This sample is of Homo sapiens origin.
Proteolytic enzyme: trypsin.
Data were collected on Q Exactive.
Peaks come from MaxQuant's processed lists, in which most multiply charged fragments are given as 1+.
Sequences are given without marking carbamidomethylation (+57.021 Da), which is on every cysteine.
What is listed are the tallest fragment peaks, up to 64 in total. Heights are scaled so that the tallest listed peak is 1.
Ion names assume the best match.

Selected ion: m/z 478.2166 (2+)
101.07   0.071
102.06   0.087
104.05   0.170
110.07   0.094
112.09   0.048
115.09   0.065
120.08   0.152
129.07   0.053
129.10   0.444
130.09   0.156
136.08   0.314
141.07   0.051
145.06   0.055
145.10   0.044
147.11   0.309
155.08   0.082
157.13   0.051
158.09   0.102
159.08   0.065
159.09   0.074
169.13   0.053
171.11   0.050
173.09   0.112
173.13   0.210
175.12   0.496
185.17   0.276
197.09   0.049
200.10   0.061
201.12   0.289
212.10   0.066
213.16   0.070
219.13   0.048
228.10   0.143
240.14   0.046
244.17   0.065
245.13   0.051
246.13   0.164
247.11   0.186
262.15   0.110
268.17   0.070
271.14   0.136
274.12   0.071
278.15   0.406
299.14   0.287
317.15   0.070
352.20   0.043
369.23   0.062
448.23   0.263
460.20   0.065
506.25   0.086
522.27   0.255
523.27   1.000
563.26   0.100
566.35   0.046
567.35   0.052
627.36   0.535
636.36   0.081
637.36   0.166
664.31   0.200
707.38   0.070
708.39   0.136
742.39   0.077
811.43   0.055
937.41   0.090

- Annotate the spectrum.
  175.12: y(1) +R
262.15: y(2) +S
448.23: y(3) +W
563.26: y(4) +D
664.31: y(5) +T
158.09: y(1)-NH3
245.13: y(2)-NH3
274.12: b(2)-H2O
101.07: a(1)
112.09: imm(R-NH3)
136.08: imm(Y)
159.09: imm(W)

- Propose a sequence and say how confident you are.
  QYTDWSR - almost certain